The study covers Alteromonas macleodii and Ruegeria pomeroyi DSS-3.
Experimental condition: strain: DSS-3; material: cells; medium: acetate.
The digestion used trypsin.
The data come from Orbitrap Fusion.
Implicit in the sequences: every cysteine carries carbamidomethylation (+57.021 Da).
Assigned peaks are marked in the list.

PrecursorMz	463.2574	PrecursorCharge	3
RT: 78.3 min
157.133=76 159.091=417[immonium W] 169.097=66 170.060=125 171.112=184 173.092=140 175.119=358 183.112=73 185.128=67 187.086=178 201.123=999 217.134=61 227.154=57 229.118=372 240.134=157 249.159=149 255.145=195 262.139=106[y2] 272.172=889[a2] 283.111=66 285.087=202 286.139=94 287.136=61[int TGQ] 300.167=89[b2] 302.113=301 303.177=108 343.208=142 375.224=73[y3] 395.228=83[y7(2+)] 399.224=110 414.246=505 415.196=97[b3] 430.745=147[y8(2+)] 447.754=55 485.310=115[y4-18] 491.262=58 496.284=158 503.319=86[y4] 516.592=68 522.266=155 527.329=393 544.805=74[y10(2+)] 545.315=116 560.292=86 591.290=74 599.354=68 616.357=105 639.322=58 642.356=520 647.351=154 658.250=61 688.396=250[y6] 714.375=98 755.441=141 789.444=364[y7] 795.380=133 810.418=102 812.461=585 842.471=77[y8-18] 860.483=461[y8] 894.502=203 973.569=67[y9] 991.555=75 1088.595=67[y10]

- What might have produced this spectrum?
  LWDIATGQKLDK - 0.99

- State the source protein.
  Phosphoribosylaminoimidazole-succinocarboxamide synthase (purC, Q5LS81, Ruegeria pomeroyi), residues 204 to 215.

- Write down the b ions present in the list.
  b2 and b3.